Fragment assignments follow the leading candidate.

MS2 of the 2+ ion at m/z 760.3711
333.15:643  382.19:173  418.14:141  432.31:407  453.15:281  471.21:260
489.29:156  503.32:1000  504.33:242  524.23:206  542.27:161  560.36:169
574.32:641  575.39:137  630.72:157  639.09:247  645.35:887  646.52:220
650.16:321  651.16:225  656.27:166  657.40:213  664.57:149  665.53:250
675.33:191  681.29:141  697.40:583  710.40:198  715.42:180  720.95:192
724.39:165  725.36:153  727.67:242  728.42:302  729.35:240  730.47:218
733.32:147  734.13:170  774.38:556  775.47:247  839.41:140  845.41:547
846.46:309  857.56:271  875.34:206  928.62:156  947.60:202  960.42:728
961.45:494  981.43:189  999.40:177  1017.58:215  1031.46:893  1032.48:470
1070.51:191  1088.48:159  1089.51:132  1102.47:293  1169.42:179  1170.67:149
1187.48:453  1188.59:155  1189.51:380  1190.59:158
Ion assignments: 333.15: y3; 432.31: y4; 503.32: y5; 574.32: y6; 645.35: y7; 774.38: y8; 845.41: y9; 960.42: y10; 1031.46: y11; 1102.47: y12; 1189.51: y13; 418.14: b5; 489.29: b6; 560.36: b7; 675.33: b8; 875.34: b10; 1088.48: b13; 1187.48: b14; 471.21: b6-H2O; 542.27: b7-H2O; 999.40: b12-H2O; 1070.51: b13-H2O; 1169.42: b14-H2O; 504.33: y5 isotope; 575.39: y6 isotope; 646.52: y7 isotope; 775.47: y8 isotope; 846.46: y9 isotope; 961.45: y10 isotope; 1032.48: y11 isotope; 1089.51: b13 isotope; 1188.59: b14 isotope; 1190.59: y13 isotope
First choice: ATSASAADAEAAAVSAR
Confidence: near certain
Not ruled out: none
Molecular formula: C60H102N20O26 | Calculated mass: 1518.7274 Da | Error: +0.2 ppm | Bond coverage: 11 of 16 | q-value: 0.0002 | Source protein: Mitochondrial DNA primase (TCDM_08953, V5D725) | Observed mass: 1518.728 Da | Residues the ladder does not order: A1-A4, S15-R17

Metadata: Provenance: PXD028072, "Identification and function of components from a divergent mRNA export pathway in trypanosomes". Taxon: Trypanosoma cruzi Dm28c. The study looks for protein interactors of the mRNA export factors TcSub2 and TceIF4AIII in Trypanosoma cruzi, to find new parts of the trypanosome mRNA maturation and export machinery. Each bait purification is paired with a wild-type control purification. Sample details: strain: Dm28c; genotype: wild type. The sample was digested using trypsin. Measured on LTQ Orbitrap XL ETD. MS2 resolution: low (0.5 m/z tolerance).